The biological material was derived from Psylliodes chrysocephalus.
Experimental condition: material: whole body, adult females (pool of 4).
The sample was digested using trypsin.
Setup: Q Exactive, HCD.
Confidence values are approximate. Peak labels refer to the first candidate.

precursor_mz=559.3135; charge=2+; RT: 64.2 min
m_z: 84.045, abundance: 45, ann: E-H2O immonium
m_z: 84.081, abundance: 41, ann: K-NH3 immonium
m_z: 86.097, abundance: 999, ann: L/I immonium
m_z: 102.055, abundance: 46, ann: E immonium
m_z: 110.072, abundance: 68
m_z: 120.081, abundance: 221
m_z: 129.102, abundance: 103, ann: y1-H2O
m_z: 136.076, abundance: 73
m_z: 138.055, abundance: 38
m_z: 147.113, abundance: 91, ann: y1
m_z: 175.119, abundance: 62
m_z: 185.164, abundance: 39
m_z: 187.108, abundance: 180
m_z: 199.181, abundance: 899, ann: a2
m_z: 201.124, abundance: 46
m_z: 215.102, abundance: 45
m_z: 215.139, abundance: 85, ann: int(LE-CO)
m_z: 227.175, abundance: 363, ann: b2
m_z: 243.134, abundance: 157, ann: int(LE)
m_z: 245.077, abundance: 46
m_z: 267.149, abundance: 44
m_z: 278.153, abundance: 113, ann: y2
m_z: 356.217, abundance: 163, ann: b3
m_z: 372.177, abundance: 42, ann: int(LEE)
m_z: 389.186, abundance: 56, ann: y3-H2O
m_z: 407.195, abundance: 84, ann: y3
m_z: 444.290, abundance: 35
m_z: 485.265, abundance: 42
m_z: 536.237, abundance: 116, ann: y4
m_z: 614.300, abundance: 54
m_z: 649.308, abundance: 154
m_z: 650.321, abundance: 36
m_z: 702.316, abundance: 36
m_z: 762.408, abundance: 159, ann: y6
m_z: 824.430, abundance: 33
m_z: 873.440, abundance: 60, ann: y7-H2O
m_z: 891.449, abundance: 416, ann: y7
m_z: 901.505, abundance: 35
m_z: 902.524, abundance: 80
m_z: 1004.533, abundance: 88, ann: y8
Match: LLELLEEMK (confidence 99%)
Chemical formula: C50H88N10O16S
Matched intensity: 75%
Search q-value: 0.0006
From protein: Uncharacterized protein (PSYICH_LOCUS2394, A0A9P0CLK4)
Protein positions: 60-68
Protein's organism: Psylliodes chrysocephalus
Observed mass: 1116.612 Da
Stretches of unproven order: none